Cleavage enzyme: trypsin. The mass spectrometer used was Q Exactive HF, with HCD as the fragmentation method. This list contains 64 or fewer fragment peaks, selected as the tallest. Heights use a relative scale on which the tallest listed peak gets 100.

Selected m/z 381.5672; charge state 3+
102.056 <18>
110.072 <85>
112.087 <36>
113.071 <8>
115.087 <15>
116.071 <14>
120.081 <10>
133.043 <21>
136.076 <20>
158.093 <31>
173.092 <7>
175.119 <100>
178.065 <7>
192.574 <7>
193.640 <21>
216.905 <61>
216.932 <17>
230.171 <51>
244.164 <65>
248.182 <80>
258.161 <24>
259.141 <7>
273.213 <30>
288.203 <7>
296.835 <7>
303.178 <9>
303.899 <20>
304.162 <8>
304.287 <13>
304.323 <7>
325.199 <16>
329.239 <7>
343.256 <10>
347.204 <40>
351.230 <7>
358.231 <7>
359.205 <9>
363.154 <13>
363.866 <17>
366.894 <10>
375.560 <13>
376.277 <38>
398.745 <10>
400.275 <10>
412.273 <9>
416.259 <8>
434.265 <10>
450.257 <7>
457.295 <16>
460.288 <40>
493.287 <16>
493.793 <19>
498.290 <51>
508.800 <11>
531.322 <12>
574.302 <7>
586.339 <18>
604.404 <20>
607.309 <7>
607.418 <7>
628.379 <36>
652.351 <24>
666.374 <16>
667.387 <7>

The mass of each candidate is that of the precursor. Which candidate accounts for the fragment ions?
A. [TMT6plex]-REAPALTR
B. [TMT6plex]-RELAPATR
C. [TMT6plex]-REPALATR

Option C: [TMT6plex]-REPALATR.

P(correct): 99%
Marked peaks: y1+ +R = 175.119, y3+ +AT = 347.204, y4+ +L = 460.288, y5+ +A = 531.322, y6+ +P = 628.379, b1++ +[TMT6plex]-R = 193.640, b2++ +E = 258.161, b5++ +PAL = 398.745, b6++ +A = 434.265, y1-NH3+ = 158.093, y2-NH3+ = 259.141, b2-NH3+ = 498.290, b4-NH3+ = 666.374, precursor-H2O+++ = 375.560, imm(E) = 102.056, imm(R-NH3) = 112.087, intact tag = 230.171